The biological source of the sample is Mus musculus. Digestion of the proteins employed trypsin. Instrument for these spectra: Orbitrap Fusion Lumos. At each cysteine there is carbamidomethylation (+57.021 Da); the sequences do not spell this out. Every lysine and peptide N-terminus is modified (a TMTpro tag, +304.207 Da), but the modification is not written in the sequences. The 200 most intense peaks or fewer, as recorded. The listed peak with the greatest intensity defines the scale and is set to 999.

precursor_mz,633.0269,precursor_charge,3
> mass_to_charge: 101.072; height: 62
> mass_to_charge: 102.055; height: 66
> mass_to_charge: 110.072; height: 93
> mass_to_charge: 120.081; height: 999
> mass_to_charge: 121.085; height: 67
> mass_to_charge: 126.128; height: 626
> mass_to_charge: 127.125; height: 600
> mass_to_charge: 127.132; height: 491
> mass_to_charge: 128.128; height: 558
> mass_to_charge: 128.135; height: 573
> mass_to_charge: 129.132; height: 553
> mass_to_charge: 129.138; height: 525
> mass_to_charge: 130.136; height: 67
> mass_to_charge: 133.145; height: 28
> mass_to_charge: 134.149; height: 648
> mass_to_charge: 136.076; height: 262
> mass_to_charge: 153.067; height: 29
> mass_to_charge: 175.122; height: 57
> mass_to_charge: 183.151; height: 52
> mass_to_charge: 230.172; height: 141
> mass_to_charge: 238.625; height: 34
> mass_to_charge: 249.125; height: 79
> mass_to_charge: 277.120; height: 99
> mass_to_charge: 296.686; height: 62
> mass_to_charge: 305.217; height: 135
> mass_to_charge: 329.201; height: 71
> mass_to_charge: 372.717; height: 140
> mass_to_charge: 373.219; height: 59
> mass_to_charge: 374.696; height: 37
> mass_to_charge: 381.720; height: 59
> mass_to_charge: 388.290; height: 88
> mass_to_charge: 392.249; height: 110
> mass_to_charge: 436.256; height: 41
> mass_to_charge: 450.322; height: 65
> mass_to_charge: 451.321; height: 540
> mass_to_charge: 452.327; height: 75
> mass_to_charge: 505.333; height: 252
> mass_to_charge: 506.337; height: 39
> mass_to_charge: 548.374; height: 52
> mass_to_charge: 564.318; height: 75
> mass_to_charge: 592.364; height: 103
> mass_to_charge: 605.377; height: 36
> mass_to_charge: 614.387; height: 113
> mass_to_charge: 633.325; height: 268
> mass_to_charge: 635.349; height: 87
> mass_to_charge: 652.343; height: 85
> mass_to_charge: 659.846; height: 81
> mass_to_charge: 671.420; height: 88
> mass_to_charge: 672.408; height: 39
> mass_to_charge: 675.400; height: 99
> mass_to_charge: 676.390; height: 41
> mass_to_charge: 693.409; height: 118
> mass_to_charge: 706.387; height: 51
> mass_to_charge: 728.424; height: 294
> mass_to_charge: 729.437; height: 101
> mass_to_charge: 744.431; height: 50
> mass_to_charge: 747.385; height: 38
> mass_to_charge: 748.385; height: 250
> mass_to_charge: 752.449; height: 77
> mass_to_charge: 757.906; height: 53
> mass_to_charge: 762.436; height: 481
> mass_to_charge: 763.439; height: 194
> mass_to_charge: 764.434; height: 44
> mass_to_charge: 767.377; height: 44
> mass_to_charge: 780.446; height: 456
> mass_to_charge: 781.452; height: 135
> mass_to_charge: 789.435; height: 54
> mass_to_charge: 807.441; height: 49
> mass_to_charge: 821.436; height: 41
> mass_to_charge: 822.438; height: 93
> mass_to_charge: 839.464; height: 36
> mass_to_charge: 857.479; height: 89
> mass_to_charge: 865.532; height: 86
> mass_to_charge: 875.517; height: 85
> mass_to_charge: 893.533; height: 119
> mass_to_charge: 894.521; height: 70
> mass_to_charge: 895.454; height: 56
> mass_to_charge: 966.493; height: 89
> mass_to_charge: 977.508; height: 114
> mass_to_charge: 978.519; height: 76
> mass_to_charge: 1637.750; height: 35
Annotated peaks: E immonium 102.055, F immonium 120.081, F immonium isotope 121.085, tag reporter 126.128, tag reporter 127.125, tag reporter 127.132, tag reporter 128.128, tag reporter 128.135, tag reporter 129.132, tag reporter 129.138, tag reporter 130.136, tag reporter 133.145, tag reporter 134.149, Y immonium 136.076, internal-FE-CO 249.125, internal-FE 277.120, cleaved tag 305.217, b1 392.249, y1 451.321, y1 isotope 452.327, b2 505.333, b2 isotope 506.337, b3 592.364, y2 614.387, b4-H2O 675.400, b4 693.409, y4 728.424, a5 752.449, b5-H2O 762.436, b5-H2O isotope 763.439, b5 780.446, b5 isotope 781.452, y5-H2O 839.464, y5 857.479, a6 865.532, b6-H2O 875.517, b6 893.533
Peptide: SLSTSIFEGGYK - 99%
PTMs: only the fixed ones
Elemental formula: C74[13C]14H139N15[15N]4O26
Monoisotopic mass: 1896.0490 Da
Explained intensity: 75%
Bonds covered: 10 of 11
From protein: Neurexin-3 (Nrxn3, Q6P9K9)
Protein positions: 1367-1378
Species: Mus musculus
Observed mass: 1896.059 Da
Stretches of unproven order: none
Probably mixed in: MQAATLPLDNISYR/3 at m/z 633.01, with b2 564.318, b3 635.349, y5 652.343, b4 706.387, y6 767.377, b5 807.441, y8 977.508